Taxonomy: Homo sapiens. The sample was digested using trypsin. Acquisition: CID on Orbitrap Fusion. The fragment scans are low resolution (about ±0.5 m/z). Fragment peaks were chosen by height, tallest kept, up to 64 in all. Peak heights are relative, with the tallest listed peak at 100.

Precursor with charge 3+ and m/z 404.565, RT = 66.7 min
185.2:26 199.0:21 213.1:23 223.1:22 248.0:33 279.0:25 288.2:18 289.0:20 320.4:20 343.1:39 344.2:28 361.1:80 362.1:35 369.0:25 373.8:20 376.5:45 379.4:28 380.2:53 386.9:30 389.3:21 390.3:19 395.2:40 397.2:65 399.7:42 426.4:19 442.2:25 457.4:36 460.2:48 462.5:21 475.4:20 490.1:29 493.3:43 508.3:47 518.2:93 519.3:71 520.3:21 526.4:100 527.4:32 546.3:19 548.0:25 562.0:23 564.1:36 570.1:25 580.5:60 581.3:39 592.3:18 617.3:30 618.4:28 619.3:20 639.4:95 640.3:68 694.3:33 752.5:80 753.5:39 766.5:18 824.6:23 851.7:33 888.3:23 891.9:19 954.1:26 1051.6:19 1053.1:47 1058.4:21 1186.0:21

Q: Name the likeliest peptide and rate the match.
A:
1) C[Carbamidomethyl]SIVLLEHLK: confident

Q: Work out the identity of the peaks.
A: 526.4 y9++ or y4; 639.4 y5; 361.1 b3; 752.5 y6; 397.2 y3; 460.2 b4; 376.5 y6++; 343.1 b3-H2O; 753.5 y6 M+1; 248.0 b2; 442.2 b4-H2O; 320.4 y5++; 1051.6 y9; 426.4 y7++

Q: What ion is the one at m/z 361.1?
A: The ion b3 accounts for m/z 361.1: the first 3 residues (CSI), charge 1+.